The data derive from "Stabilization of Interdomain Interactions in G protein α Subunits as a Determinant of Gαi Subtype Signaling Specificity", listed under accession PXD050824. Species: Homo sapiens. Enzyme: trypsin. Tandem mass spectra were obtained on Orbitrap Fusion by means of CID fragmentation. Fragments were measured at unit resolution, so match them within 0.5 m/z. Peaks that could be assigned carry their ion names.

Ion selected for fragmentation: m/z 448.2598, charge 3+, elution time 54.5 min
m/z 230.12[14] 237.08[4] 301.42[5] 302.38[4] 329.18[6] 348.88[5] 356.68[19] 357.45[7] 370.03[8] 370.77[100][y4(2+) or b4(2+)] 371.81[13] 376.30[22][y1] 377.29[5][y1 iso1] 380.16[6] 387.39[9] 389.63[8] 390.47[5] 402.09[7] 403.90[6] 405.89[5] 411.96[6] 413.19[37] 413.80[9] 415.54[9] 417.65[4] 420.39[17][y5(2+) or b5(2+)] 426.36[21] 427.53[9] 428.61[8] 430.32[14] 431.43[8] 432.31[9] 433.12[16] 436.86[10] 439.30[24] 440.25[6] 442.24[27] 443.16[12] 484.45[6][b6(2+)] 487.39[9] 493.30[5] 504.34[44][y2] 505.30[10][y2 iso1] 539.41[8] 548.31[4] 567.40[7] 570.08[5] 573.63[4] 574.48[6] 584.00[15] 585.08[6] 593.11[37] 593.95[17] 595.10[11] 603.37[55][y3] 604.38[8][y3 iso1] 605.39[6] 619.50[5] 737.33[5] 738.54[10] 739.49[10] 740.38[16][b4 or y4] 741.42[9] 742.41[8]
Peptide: [+229.1629]-NC[+57.0215]VHVQK[+229.1629] 90%
PTMs: a TMT 6/10/11-plex tag on the N-terminus, carbamidomethylation on C2 and a TMT 6/10/11-plex tag on K7 | Theoretical neutral mass: 1341.7593 Da | Error: -1.3 ppm | Matched intensity: 34% | Backbone bonds with an ion: 3 of 6 | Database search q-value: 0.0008 | Protein: Guanine nucleotide-binding protein-like 3-like protein (GNL3L, Q9NVN8) | Residues: 321-327 | Residues whose order the peaks leave open: N1-H4